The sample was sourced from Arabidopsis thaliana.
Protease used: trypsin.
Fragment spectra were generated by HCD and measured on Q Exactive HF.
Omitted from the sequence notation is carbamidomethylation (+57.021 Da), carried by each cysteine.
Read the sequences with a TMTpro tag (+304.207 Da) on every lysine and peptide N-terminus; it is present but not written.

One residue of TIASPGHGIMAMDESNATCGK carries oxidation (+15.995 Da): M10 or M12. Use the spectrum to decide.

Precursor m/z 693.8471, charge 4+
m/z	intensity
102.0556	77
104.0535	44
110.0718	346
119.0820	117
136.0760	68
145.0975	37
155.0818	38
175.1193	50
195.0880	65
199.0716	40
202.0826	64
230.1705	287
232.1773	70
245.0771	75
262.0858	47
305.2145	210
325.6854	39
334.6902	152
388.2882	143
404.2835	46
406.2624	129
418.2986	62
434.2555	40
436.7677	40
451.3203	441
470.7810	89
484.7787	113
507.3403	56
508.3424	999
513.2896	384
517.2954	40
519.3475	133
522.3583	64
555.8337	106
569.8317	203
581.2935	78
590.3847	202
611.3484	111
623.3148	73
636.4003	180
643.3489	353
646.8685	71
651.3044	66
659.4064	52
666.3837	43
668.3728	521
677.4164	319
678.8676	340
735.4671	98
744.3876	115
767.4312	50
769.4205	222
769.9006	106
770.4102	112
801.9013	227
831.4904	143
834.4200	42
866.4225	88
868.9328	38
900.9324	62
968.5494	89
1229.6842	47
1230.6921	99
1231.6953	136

The location is M10: TIASPGHGIM[+15.9949]AMDESNATCGK. The site that agrees with b10^2 at 643.3489 and b11^2 at 678.8676 is M10 and not M12.

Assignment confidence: high, 99%
Labelled peaks: 102.0556 immonium E, 104.0535 immonium M, 110.0718 immonium H, 155.0818 int. PG, 195.0880 int. GH, 202.0826 int. SN, 245.0771 int. DE, 262.0858 int. TC, 305.2145 intact tag, 334.6902 y3^2, 406.2624 b1, 451.3203 y1, 484.7787 b7^2, 508.3424 y2, 513.2896 b8^2, 519.3475 b2, 569.8317 b9^2, 590.3847 b3, 643.3489 b10^2, 659.4064 b4-H2O, 668.3728 y3, 677.4164 b4, 678.8676 b11^2, 744.3876 b12^2, 769.4205 y4, 801.9013 b13^2, 831.4904 b6, 866.4225 b14^2, 900.9324 b15-H2O^2, 968.5494 b7